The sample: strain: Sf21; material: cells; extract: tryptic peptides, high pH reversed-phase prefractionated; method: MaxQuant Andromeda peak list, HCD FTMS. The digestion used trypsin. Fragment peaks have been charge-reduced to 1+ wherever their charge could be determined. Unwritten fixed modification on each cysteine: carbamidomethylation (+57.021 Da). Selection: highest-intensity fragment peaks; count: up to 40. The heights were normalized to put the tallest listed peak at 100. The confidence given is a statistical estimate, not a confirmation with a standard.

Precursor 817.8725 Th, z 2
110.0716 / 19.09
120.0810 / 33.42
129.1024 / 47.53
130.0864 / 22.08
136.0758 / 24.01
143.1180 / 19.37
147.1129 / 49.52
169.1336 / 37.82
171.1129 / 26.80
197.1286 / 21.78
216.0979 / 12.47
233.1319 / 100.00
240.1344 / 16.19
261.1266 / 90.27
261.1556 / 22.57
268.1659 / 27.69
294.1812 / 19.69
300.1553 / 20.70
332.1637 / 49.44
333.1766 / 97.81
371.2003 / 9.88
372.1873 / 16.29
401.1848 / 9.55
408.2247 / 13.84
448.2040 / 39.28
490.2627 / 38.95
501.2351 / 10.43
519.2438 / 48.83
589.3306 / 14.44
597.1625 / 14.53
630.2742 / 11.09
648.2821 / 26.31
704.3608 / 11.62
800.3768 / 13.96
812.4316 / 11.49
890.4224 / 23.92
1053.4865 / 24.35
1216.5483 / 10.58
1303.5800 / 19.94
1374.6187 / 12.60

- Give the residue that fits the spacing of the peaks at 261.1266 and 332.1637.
  The observed gap, 71.0371, agrees with the residue mass of alanine (A), 71.0371.

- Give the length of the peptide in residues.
  Its length is 14 residues.

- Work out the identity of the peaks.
  129.1024 [y1-H2O], 130.0864 [y1-NH3], 136.0758 [immonium Y], 147.1129 [y1], 197.1286 [b2-CH4SO], 233.1319 [a2], 261.1266 [b2], 261.1556 [y2], 268.1659 [b3-CH4SO], 332.1637 [b3], 372.1873 [y3-NH3], 401.1848 [b4-H2O], 490.2627 [y4], 589.3306 [y5], 704.3608 [y6], 890.4224 [y8], 1053.4865 [y9], 1216.5483 [y10], 1303.5800 [y11], 1374.6187 [y12]

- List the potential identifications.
  * M[Oxidation]LASYYADDVTQNK - 99%

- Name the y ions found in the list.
  y1, y2, y4, y5, y6, y8, y9, y10, y11 and y12.